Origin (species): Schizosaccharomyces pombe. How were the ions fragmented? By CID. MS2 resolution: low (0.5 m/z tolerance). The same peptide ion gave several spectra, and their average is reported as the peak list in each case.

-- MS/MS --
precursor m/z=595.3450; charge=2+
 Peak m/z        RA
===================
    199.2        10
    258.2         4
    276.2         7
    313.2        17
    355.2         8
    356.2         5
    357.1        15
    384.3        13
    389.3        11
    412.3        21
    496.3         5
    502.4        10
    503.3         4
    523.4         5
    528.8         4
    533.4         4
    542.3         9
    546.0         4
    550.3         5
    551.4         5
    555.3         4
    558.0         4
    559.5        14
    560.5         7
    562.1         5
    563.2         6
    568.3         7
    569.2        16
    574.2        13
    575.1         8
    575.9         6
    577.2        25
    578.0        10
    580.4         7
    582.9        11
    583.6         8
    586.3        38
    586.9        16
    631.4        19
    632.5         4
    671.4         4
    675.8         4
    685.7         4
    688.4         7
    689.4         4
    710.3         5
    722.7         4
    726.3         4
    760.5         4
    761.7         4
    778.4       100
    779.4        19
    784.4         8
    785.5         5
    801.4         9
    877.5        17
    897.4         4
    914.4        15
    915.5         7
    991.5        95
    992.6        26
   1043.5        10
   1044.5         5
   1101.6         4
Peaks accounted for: 276.2 is y2 | 389.3 is y3 | 502.4 is y4 | 631.4 is y5 | 778.4 is y6 | 877.5 is y7 | 991.5 is y8 | 496.3 is y8++ | 546.0 is y9++ | 199.2 is b2 | 313.2 is b3 | 412.3 is b4 | 688.4 is b6 | 801.4 is b7 | 914.4 is b8 | 1043.5 is b9 | 258.2 is y2-H2O | 760.5 is y6-H2O | 542.3 is b5-NH3 | 671.4 is b6-NH3 | 784.4 is b7-NH3 | 384.3 is a4 | 586.3 is parent-H2O++ | 503.3 is y4 13C | 632.5 is y5 13C | 779.4 is y6 13C | 785.5 is b7-NH3 13C | 915.5 is b8 13C | 992.6 is y8 13C | 1044.5 is b9 13C
Peptide call: VVNVFEILEK (firm)
PTMs: none
Molecular formula: C56H92N12O16
Calculated mass: 1188.6754 Da
Intensity explained: 67%
Bond coverage: 9 of 9
Source protein: Ribosome quality control complex subunit 1 (rqc1, O13796)
Position in protein: 40-49
Organism: Schizosaccharomyces pombe
Residues the ladder does not order: none